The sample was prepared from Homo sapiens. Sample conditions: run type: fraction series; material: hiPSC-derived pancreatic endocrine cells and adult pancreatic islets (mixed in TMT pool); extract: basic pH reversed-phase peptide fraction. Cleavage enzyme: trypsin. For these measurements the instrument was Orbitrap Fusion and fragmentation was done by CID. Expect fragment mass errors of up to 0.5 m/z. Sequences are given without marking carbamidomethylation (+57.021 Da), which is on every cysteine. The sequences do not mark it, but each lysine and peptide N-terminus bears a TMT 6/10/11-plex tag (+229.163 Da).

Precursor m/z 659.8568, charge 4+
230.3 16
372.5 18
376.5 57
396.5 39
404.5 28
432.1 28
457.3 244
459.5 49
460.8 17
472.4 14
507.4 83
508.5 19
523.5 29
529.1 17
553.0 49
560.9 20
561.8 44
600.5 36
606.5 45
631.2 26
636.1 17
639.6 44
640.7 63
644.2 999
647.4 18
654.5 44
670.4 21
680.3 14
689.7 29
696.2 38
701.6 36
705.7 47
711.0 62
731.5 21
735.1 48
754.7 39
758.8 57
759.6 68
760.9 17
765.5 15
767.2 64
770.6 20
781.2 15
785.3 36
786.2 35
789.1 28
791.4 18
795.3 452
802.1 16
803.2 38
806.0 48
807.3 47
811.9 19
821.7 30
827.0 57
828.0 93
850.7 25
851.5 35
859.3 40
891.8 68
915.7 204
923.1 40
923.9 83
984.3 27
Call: LEQMPSKEDAIEHFM(+15.99)K
Assignment confidence: tentative, 55%
Lower-ranked matches: LEQM(+15.99)PSKEDAIEHFMK (tentative, 45%)
The fragments leave the site open.
Organism: Homo sapiens | Measured neutral mass: 2635.398 Da
Peaks accounted for (first sequence): y2 = 523.5 | b3 = 600.5 | y3 = 670.4 | b8(2+) = 701.6 | b4 = 731.5 | b12(2+) = 915.7 | b13(2+) = 984.3